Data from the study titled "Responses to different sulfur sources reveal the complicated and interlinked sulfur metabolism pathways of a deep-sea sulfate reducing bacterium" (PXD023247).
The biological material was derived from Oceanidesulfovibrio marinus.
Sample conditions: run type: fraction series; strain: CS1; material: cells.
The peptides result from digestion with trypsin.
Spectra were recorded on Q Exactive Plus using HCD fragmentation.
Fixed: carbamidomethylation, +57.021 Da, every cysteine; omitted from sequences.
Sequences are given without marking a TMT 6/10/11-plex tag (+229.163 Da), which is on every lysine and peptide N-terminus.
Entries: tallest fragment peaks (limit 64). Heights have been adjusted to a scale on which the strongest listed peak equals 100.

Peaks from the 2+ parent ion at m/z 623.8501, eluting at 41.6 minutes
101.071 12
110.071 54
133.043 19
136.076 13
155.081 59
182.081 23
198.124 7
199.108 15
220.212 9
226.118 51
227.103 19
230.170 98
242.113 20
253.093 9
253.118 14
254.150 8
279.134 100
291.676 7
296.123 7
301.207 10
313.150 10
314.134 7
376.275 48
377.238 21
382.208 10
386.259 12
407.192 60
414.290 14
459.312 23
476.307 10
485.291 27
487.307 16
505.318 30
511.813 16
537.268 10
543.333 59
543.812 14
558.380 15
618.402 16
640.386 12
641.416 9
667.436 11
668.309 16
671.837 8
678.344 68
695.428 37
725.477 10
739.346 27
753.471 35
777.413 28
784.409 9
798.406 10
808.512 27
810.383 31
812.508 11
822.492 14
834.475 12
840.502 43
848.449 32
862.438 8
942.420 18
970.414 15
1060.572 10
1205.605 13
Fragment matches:
immonium Y: 136.076
y1: 182.081
whole tag: 230.170
y2: 253.118
b1: 301.207
y4: 407.192
b2: 414.290
b3: 543.333
b4: 640.386
a5: 725.477
b5: 753.471
a6: 812.508
b6-H2O: 822.492
b6: 840.502
Likeliest peptide: ALEPISPGAY (99%)
Measured neutral mass: 1245.686 Da
Order taken from the database: P7-G8